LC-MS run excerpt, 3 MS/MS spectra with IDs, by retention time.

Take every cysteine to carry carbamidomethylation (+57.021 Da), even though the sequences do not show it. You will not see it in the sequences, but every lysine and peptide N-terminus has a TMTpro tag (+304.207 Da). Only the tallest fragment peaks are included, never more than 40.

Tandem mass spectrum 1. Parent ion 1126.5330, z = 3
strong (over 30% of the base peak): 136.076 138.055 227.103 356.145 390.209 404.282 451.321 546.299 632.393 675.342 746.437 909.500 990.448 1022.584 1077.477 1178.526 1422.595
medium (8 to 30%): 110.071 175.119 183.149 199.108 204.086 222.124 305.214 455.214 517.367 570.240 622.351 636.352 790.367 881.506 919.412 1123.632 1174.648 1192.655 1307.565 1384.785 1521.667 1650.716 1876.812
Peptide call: VLDNYLTS(+79.97)PLPEEVDETSAEDEGVSQR via the M+1 peak
Estimated confidence: 99%
Competing matches: none in contention
Matched intensity: 84%
Interpreted peaks:
- y1, 175.119
- y3, 390.209
- y5, 546.299
- y6, 675.342
- y7, 790.367
- y8, 919.412
- y9, 990.448
- y10, 1077.477
- y11, 1178.526
- y12, 1307.565
- y13, 1422.595
- y14, 1521.667
- y15, 1650.716
- y17, 1876.812
- b1, 404.282
- b2, 517.367
- b3, 632.393
- b4, 746.437
- b5, 909.500
- b6, 1022.584
- b7, 1123.632
- b8-H3PO4, 1192.655
- a5, 881.506
- int. PE-CO, 199.108
- int. PE, 227.103
- int. PEE, 356.145
- int. PEEV, 455.214
- int. PEEVD, 570.240
- immonium Y, 136.076
- cleaved tag, 305.214

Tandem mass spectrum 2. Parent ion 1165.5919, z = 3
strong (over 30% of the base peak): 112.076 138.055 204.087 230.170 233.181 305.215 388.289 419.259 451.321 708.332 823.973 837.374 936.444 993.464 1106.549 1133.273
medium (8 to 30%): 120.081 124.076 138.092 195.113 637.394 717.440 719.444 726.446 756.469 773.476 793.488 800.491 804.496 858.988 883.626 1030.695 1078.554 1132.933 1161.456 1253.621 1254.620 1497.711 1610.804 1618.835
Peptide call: NCEEVGLFNELAS(+79.97)PFENEFKK via the M+1 peak
Estimated confidence: 95%
Competing matches: none in contention
Matched intensity: 52%
Interpreted peaks:
- y1, 451.321
- y2, 883.626
- y3, 1030.695
- y5++, 637.394
- y8++, 823.973
- b1, 419.259
- b3, 708.332
- b4, 837.374
- b5, 936.444
- b6, 993.464
- b7, 1106.549
- b8, 1253.621
- a7, 1078.554
- immonium F, 120.081
- cleaved tag, 305.215
- b8 13C, 1254.620

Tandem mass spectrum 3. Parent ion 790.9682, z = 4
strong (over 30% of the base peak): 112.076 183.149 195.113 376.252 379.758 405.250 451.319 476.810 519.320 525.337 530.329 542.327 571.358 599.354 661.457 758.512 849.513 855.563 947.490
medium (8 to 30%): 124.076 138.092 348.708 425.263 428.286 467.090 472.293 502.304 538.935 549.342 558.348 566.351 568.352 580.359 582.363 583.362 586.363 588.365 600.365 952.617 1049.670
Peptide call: APS(+79.97)PPLPLLSGVPPPPPLPPPPPIK
Estimated confidence: 90%
Competing matches: none in contention
Matched intensity: 59%
Interpreted peaks:
- y1, 451.319
- y3, 661.457
- y4, 758.512
- y4++, 379.758
- y5, 855.563
- y5++, 428.286
- y6, 952.617
- y6++, 476.810
- y7, 1049.670
- y7++, 525.337
- b1, 376.252
- b6, 947.490
- b3-H3PO4, 542.327
- b6-H3PO4, 849.513
- int. PP, 195.113
- int. PPLP, 405.250
- int. PPPPL, 502.304
- int. PPPPPL, 599.354

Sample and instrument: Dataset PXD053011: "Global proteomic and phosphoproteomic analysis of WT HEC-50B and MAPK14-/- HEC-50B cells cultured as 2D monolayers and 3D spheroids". The material is from Homo sapiens. Digest: trypsin. The mass spectrometer used was Orbitrap Exploris 480, with HCD as the fragmentation method.